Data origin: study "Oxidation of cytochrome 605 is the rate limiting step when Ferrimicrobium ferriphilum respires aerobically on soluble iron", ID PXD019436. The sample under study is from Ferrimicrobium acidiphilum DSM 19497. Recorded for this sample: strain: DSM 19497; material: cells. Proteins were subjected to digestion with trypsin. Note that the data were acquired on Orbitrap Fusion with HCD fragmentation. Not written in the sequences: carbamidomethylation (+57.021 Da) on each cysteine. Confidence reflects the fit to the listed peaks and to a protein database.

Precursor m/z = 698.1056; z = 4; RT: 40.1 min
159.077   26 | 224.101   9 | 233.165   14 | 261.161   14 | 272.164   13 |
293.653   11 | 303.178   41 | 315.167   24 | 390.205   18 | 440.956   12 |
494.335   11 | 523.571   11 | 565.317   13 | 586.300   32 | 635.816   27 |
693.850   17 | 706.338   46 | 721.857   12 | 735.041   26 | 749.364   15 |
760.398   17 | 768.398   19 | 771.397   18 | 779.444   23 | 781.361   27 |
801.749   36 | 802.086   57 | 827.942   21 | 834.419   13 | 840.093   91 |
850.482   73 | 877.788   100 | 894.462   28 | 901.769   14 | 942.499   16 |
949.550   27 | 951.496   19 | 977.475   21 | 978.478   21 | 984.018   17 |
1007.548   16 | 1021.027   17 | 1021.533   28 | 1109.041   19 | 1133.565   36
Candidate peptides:
1. SALDTVFRPLANAYHGVVQ[Deamidated]YPADQR (prob. 0.90)
Mods: deamidation on Q19
Monoisotopic mass: 2788.3933 Da
Share of listed intensity explained: 54%
Backbone bonds with an ion: 10 of 24
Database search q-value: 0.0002
Protein match: Cell shape-determining protein MreC (mreC, A0A0D8FXX3)
Location: 50-74
Organism: Ferrimicrobium acidiphilum
Precursor neutral mass: 2788.393 Da
Order not fixed by the main ion series: S1-A2, T5-V6, F7-Y14, G16-V17, V18-Q19, P21-D23, Q24-R25
Assignments:
b2+: 159.077
b3+: 272.164
y5++: 293.653
y2+: 303.178
y5+: 586.300
y11++: 635.816
precursor-NH3++++: 693.850
y19+++: 735.041
y6+: 749.364
b14++: 760.398
y21+++: 801.749
y21+++ iso1: 802.086
y22+++: 840.093
y23+++: 877.788
y8+: 977.475
y8+ iso1: 978.478
b19++: 1021.027
b19++ iso1: 1021.533
y10+: 1133.565